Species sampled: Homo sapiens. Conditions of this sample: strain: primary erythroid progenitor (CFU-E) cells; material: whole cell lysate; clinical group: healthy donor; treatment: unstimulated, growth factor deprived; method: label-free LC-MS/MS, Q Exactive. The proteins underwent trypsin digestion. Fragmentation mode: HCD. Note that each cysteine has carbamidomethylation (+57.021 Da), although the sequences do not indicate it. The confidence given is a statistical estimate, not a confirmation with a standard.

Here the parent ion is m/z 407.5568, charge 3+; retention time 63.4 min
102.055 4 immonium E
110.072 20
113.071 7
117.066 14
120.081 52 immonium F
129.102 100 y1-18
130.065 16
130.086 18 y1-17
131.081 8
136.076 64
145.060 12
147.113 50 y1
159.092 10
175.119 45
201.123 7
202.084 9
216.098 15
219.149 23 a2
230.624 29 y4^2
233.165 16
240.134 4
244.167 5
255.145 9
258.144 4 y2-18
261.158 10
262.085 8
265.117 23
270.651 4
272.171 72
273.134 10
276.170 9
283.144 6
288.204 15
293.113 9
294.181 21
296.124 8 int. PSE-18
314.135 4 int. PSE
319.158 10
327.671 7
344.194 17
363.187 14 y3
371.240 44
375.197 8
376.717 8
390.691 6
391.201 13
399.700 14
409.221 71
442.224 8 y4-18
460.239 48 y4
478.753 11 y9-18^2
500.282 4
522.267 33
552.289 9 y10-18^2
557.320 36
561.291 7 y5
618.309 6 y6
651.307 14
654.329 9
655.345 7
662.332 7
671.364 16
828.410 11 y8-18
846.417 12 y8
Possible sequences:
  VFKDLGTPSEK (0.99)
Mods: none; Mass error: +3.0 ppm; Share of listed intensity explained: 35%; Backbone bonds with an ion: 6 of 10; Species: Homo sapiens; Residues the ladder does not order: V1-K3, D4-L5, S9-E10